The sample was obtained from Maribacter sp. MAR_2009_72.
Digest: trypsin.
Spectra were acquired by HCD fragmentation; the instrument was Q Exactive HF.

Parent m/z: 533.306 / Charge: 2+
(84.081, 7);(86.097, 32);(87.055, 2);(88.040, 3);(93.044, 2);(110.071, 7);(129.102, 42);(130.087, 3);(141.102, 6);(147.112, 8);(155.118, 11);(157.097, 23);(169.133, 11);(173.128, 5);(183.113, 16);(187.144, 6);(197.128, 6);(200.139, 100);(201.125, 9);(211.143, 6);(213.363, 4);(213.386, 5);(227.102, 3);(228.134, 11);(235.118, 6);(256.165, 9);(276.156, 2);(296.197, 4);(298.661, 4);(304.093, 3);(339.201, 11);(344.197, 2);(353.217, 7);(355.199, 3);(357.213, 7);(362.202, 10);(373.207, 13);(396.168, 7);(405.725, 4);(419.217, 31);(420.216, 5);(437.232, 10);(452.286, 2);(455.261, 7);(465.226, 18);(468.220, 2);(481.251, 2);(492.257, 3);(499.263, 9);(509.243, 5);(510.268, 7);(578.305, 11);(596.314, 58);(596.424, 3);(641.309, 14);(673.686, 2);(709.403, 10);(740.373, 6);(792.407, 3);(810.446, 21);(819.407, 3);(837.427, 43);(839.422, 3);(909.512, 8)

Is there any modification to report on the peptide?
No, there is none to report.

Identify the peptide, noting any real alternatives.
GVVTLPHGTGK
How sure: very strong
Alternative assignments: none

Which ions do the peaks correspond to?
147.112 y1+
362.202 y4+
499.263 y5+
596.314 y6+
298.661 y6++
709.403 y7+
355.199 y7++
810.446 y8+
405.725 y8++
909.512 y9+
455.261 y9++
157.097 b2+
256.165 b3+
357.213 b4+
130.087 y1-NH3+
481.251 y5-H2O+
578.305 y6-H2O+
339.201 b4-H2O+
452.286 b5-H2O+
129.102 a2+
173.128 int(VT-CO)
183.113 int(VT-H2O)
201.125 int(VT)
211.143 int(LP)
235.118 int(PH)
84.081 K-NH3 immonium
86.097 L/I immonium
110.071 H immonium
Probably mixed in: NIPVMHPEK (2+), giving b2+ 228.134, y2+ 276.156, y3+ 373.207, y4+ 510.268, y5+ 641.309, y6+ 740.373, y7+ 837.427